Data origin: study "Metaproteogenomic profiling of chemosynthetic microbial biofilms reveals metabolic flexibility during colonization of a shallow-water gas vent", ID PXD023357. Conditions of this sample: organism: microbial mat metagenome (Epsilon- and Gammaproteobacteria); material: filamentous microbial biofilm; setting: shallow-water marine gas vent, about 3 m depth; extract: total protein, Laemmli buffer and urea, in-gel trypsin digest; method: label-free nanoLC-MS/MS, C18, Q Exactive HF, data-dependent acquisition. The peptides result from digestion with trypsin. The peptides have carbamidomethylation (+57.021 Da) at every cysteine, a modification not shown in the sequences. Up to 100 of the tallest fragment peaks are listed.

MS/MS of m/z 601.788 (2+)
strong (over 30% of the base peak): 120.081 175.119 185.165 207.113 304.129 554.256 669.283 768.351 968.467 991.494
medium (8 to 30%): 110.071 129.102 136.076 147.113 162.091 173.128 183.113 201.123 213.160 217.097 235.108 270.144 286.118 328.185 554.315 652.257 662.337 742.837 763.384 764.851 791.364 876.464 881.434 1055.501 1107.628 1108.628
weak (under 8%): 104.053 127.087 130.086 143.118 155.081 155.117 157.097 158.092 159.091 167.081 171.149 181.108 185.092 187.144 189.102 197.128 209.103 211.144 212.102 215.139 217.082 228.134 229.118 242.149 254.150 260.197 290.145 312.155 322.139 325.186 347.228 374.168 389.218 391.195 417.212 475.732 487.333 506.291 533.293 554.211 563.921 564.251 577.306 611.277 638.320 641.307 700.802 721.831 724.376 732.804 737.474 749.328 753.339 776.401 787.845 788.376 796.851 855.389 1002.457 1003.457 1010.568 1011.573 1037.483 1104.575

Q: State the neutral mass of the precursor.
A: 1201.561 Da, i.e. (m/z − 1.00728) × 2.

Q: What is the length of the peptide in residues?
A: A total of 10 residues.

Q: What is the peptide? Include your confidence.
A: FSSIVDYTDR, probability 0.99

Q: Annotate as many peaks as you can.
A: 120.081 [immonium F]; 136.076 [immonium Y]; 158.092 [y1-17]; 173.128 [internal SI-28]; 175.119 [y1]; 183.113 [internal SI-18]; 185.165 [internal IV-28]; 201.123 [internal SI]; 207.113 [a2]; 213.160 [internal IV]; 217.082 [internal TD]; 217.097 [b2-18]; 235.108 [b2]; 290.145 [y2]; 304.129 [b3-18]; 322.139 [b3]; 328.185 [internal IVD]; 374.168 [y3-17]; 391.195 [y3]; 417.212 [b4-18]; 475.732 [y8-18^2+]; 554.256 [y4]; 652.257 [y5-17]; 669.283 [y5]; 768.351 [y6]; 881.434 [y7]; 968.467 [y8]; 1037.483 [y9-18]; 1055.501 [y9]

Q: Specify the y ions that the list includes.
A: y1, y2, y3, y4, y5, y6, y7, y8 and y9.

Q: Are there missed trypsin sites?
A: No site was missed.

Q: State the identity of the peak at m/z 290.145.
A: The peak at m/z 290.145 is the ion y2, which here means the last 2 residues (DR), charge 1+.